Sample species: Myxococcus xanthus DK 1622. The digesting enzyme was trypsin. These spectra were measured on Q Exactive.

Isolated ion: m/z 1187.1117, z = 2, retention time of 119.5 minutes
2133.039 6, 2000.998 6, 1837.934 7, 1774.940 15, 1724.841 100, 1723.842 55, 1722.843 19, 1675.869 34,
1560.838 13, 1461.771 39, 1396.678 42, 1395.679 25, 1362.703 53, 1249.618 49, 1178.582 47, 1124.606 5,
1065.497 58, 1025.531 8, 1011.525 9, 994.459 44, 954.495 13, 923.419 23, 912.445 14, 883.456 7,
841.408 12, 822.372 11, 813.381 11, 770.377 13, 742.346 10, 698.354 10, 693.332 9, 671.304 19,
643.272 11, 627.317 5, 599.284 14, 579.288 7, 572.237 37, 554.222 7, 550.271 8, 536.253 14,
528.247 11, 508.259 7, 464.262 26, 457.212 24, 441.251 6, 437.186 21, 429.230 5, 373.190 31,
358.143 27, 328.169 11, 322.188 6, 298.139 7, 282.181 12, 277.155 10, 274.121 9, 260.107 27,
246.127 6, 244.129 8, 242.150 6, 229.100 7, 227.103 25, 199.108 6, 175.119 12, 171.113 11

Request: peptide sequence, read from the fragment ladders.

Precursor m/z = 1187.1117, charge = 2+, neutral mass = 2372.209 Da.

Here is the y series, read from the C-terminus and starting from water plus a proton (19.018):
y1 175.119: +156.101 = R
y2 322.188: +147.069 = F
y4 464.262: +142.074 = possibly A + A
y5 579.288: +115.026 = D
y6 693.332: +114.044 = N
y7 822.372: +129.040 = E
y8 923.419: +101.047 = T
y9 994.459: +71.040 = A
y10 1065.497: +71.038 = A
y11 1178.582: +113.085 = L/I
y12 1249.618: +71.036 = A
y13 1362.703: +113.085 = L/I
y14 1461.771: +99.068 = V
y15 1560.838: +99.067 = V
y16 1675.869: +115.031 = D
y17 1774.940: +99.071 = V
The gap from the last y ion to the whole peptide (MH+) is 598.28, which corresponds to an open gap

b series, reading in from the N-terminus, initial value a proton (1.007):
b2 171.113: +170.106 = tentatively A + V, or G + L/I, order unknown
b3 242.150: +71.037 = A
b(n) 599.284: +357.134 = an open gap
b(n) 698.354: +99.070 = V
b(n) 813.381: +115.027 = D
b(n) 912.445: +99.064 = V
b(n) 1011.525: +99.080 = V
b(n) 1124.606: +113.081 = L/I

Sequence with mass gaps: {170.106}A{357.134}VDVVLALAATEND{142.074}FR. L = Leu or Ile.

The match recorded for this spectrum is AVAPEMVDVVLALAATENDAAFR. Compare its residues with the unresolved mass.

170.106 Da is AV, whose residues add up to 170.106.
357.134 Da is PEM, whose residues add up to 357.136.
142.074 Da is AA, whose residues add up to 142.074.
Calculated mass 2372.205 Da; observed 2372.209 Da.

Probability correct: 0.99
Peak labels: {"y10": 1065.497, "y13": 1362.703, "y12": 1249.618, "y11": 1178.582, "y9": 994.459, "y14": 1461.771, "internal-PEMVD": 572.237, "y16": 1675.869, "internal-PEM": 358.143, "y4": 464.262, "internal-PE": 227.103, "internal-PEMV": 457.212, "y8": 923.419, "internal-PEMVDV": 671.304, "y17": 1774.940, "b6": 599.284, "b9": 912.445, "y15": 1560.838, "y1": 175.119, "b8": 813.381, "y7": 822.372, "b2": 171.113, "b7": 698.354, "b10": 1011.525, "y6": 693.332, "internal-AAT": 244.129, "internal-APE": 298.139, "y5": 579.288, "y2": 322.188, "internal-PE-28": 199.108, "b3": 242.150, "b11": 1124.606}
Probable co-eluting peptide: VC(+57.02)IYLPMVPELAYTMLAC(+57.02)AR, 2+, precursor 1186.09. Ions: b2 260.107, b3 373.190, b4 536.253, y12 1395.679, y15 1722.843